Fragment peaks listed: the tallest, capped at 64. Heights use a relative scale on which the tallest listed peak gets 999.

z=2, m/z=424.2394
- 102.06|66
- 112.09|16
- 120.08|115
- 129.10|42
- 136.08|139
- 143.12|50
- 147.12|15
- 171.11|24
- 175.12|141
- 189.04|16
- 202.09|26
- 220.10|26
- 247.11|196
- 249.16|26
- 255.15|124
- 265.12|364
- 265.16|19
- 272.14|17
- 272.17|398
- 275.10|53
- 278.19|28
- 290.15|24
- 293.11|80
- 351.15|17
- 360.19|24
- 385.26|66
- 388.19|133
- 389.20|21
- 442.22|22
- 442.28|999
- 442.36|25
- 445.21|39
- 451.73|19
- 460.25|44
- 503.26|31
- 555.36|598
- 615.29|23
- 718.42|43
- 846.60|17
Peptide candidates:
1. EYLAVPR | 98%
Elemental formula: C39H62N10O11; Mass error: +5.1 ppm; Bonds covered: 5 of 6; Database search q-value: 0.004; Source protein: NH(3)-dependent NAD(+) synthetase (nadE, A0A6N7IW54); Precursor neutral mass: 846.464 Da; Order taken from the database: A4-V5
What each peak is:
- a1, 102.06
- immonium R-NH3, 112.09
- immonium Y, 136.08
- internal AV-CO, 143.12
- internal AV, 171.11
- y1, 175.12
- y2-NH3, 255.15
- a2, 265.12
- y2, 272.17
- b2-H2O, 275.10
- y5++, 278.19
- b2, 293.11
- b3-H2O, 388.19
- y4, 442.28
- y5, 555.36
- y6, 718.42

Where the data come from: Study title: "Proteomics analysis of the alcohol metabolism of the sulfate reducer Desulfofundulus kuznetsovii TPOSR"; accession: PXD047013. The sample derives from Desulfofundulus sp. TPOSR. Recorded for this sample: strain: TPOSR (DSM 110707); genome: GCF_011393055.1; material: cells; treatment: methanol (20 mM) as electron donor; time: mid-exponential phase. Digested with trypsin. Acquisition details: instrument Orbitrap Exploris 480, fragmentation HCD.